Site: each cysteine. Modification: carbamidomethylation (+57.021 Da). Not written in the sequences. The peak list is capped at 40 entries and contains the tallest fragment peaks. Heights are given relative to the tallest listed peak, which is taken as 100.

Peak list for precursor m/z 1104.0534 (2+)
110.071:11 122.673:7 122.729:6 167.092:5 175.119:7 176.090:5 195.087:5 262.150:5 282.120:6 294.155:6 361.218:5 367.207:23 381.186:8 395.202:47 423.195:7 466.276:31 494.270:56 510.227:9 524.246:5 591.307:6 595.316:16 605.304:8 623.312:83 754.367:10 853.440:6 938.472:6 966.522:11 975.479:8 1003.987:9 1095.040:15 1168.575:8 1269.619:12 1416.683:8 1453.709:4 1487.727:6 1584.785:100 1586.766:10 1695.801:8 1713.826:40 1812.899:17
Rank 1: LSGHVEPAFTSDLVYTEVSR (confidence 99%)
Modified residues: none
Formula: C98H151N25O33
Monoisotopic mass: 2206.0906 Da
Explained intensity: 94%
Bond coverage: 16 of 19
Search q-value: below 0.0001
Explained peaks:
- 175.119: y1
- 262.150: y2
- 361.218: y3
- 591.307: y5
- 754.367: y6
- 853.440: y7
- 966.522: y8
- 1168.575: y10
- 1269.619: y11
- 1416.683: y12
- 1487.727: y13
- 1584.785: y14
- 1713.826: y15
- 1812.899: y16
- 975.479: y17++
- 1003.987: y18++
- 395.202: b4
- 494.270: b5
- 623.312: b6
- 938.472: b9
- 1453.709: b14
- 1695.801: y15-H2O
- 605.304: b6-H2O
- 367.207: a4
- 466.276: a5
- 595.316: a6
- 1095.040: prec-H2O++
- 167.092: int. GH-CO
- 195.087: int. GH
- 282.120: int. SGH
- 294.155: int. GHV
- 381.186: int. SGHV
- 423.195: int. GHVE
- 110.071: immonium H

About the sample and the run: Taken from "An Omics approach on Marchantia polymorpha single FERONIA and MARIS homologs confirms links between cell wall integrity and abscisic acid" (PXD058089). Species: Marchantia polymorpha. Sample conditions: run type: fraction series; material: thallus with rhizoids; pooled conditions: Tak-1, Tak-2, Mpfer-1, Mpmri-1; extract: strong cation exchange fractionation; fraction: SCX fraction 8. Enzyme used for proteolysis: trypsin. Measured on Q Exactive Plus (HCD).